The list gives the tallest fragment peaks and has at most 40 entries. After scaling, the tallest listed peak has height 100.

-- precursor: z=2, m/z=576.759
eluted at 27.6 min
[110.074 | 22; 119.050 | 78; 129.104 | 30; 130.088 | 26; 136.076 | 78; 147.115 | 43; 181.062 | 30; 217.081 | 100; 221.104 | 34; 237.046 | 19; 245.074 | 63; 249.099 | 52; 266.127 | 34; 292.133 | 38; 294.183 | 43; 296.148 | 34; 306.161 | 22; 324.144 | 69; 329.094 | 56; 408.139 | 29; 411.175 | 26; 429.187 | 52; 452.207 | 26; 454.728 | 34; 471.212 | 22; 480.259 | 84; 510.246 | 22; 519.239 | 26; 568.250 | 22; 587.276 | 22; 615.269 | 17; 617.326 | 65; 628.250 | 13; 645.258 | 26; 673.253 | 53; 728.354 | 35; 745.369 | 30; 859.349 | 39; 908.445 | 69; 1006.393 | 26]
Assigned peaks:
y1 +K: 147.12
y2 +F: 294.18
y3 +W: 480.26
y4 +H: 617.33
y5 +Q: 745.37
y6 +Y: 908.45
y6^2: 454.73
y7^2 +E: 519.24
b2 +DE: 245.07
b3 +Y: 408.14
b5 +QH: 673.25
b6 +W: 859.35
b7 +F: 1006.39
y1-17: 130.09
y5-17: 728.35
y7-18^2: 510.25
a2: 217.08
a5: 645.26
p-17^2: 568.25
internal-QH: 266.13
internal-HW-28: 296.15
internal-HW: 324.14
internal-YQH: 429.19
internal-HWF: 471.21
internal-YQHW: 615.27
immonium H: 110.07
immonium Y: 136.08
ID: DEYQHWFK (0.99)
Theoretical neutral mass: 1151.5036 Da | Intensity explained: 72% | Measured neutral mass: 1151.503 Da

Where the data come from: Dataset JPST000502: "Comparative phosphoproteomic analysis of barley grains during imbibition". Sample details: organism: Hordeum vulgare; strain: Golden Promise; material: embryo; extract: phosphopeptide enrichment (HAMMOC, titania). Protease: trypsin. Instrument of acquisition: TripleTOF 5600.